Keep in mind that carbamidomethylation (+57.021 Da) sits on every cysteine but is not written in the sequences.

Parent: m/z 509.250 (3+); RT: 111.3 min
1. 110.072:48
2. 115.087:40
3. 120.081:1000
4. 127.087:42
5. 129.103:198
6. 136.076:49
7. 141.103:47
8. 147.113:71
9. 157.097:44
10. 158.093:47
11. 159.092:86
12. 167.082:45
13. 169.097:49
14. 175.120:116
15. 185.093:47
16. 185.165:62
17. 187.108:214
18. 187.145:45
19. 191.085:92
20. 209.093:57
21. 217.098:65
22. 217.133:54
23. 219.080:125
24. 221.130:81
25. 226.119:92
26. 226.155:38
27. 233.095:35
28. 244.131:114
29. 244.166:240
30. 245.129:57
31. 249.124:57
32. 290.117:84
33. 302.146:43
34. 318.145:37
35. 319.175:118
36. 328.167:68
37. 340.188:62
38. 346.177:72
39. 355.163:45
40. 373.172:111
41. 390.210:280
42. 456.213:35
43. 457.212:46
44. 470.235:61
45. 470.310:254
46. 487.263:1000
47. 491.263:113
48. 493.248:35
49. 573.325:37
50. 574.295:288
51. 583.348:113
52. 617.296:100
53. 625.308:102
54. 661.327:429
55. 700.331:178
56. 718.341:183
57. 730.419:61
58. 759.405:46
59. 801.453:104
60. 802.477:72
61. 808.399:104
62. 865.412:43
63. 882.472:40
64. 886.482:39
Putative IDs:
1. DKEPFTFSSPASGR (confidence 0.99)
Modifications: none; Elemental formula: C67H100N18O23; Theoretical neutral mass: 1524.7209 Da; Residues whose order the peaks leave open: D1-K2, P4-F5, S12-G13
Interpreted peaks:
- y1, 175.120
- y3, 319.175
- y4, 390.210
- y5, 487.263
- y6, 574.295
- y7, 661.327
- y8, 808.399
- b2, 244.131
- b3, 373.172
- b5, 617.296
- b6, 718.341
- b7, 865.412
- y1-NH3, 158.093
- y3-NH3, 302.146
- y5-NH3, 470.235
- b2-H2O, 226.119
- b3-H2O, 355.163
- b6-H2O, 700.331
- int PA-CO, 141.103
- int SP-CO, 157.097
- int SP-H2O, 167.082
- int PA, 169.097
- int SP, 185.093
- int PF-CO, 217.133
- int FT-CO, 221.130
- int PF, 245.129
- int FT, 249.124
- int PFT-H2O, 328.167
- int PFT, 346.177
- int PFTF, 493.248
- Imm-F, 120.081

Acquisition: Sampled organism(s): Homo sapiens. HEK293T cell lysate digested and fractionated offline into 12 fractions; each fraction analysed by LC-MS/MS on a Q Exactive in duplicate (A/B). Sample conditions: strain: HEK293T; material: cells; method: Q Exactive, data-dependent MS/MS. Digested with trypsin. Peptide fragmentation: HCD.